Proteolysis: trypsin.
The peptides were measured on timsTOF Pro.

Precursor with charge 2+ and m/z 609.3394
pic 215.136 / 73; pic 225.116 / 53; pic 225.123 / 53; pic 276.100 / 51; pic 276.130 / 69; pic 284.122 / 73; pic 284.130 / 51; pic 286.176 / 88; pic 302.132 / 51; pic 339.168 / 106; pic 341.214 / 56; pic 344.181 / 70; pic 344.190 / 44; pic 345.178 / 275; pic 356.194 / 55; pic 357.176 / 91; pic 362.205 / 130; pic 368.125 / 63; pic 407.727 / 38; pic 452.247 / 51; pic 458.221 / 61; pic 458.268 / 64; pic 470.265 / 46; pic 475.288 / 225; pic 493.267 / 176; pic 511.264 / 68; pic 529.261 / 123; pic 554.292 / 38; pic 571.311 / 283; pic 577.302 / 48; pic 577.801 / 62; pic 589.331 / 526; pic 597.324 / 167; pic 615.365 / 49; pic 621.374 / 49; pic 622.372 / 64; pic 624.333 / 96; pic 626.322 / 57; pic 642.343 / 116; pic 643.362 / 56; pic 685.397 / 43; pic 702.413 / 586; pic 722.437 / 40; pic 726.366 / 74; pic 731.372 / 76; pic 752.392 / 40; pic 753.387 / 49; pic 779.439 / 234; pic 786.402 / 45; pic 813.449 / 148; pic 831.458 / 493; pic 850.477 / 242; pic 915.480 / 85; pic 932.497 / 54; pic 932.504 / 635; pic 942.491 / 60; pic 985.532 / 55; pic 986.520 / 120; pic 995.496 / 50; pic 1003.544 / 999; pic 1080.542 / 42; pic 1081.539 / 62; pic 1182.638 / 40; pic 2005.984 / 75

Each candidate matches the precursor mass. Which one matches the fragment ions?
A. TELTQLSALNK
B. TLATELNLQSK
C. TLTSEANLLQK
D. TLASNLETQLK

Choose B, TLATELNLQSK. Matches (b and y ions) = 1 for A, 9 for B, 2 for C and 4 for D.

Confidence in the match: firm, 99%
Matched peaks: [(362.205, "y(3)"), (475.288, "y(4)"), (589.331, "y(5)"), (702.413, "y(6)"), (831.458, "y(7)"), (932.504, "y(8)"), (1003.544, "y(9)"), (215.136, "b(2)"), (286.176, "b(3)"), (344.190, "y(3)-H2O"), (345.178, "y(3)-NH3"), (813.449, "y(7)-H2O"), (915.480, "y(8)-NH3"), (985.532, "y(9)-H2O"), (986.520, "y(9)-NH3"), (493.267, "y(9)-H2O 2+"), (726.366, "b(7)-NH3"), (339.168, "int ELN-H2O"), (344.181, "int TEL"), (356.194, "int NLQ"), (357.176, "int ELN"), (470.265, "int ELNL")]